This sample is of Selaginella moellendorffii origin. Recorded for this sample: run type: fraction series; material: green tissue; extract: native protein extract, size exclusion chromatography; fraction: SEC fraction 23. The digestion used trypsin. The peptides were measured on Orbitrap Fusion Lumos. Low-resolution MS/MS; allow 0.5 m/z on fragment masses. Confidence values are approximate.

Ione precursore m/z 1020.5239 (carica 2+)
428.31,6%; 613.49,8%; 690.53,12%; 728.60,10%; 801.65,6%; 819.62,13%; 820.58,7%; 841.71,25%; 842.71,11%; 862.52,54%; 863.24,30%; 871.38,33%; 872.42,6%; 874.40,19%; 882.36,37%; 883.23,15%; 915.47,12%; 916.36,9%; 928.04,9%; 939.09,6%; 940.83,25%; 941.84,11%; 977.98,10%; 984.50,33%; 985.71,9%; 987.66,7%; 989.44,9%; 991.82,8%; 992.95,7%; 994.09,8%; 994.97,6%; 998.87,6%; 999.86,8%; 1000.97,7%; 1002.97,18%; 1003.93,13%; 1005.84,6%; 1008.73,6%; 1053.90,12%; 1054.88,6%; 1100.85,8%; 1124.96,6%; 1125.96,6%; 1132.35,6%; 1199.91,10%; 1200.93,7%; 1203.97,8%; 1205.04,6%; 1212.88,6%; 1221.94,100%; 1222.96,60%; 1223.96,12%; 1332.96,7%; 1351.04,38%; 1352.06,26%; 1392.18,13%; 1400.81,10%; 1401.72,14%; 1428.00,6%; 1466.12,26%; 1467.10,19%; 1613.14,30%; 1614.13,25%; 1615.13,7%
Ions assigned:
613.49 y5
690.53 b5
728.60 y6
801.65 b6-H2O
819.62 b6
820.58 b6 M+1
841.71 y7
842.71 y7 M+1
871.38 y15^2
940.83 y8
941.84 y8 M+1
987.66 b8
1053.90 y9
1054.88 y9 M+1
1100.85 b9
1124.96 y10
1199.91 b10
1200.93 b10 M+1
1203.97 y11-H2O
1205.04 y11-H2O M+1
1221.94 y11
1222.96 y11 M+1
1332.96 y12-H2O
1351.04 y12
1352.06 y12 M+1
1428.00 b12
1466.12 y13
1467.10 y13 M+1
1613.14 y14
1614.13 y14 M+1
Potential peptides:
#1 WIQFDEPALVLDLESHK (0.99)
PTMs: none
Error: -1.5 ppm
Cleavages seen: 11 of 16
Observed mass: 2039.033 Da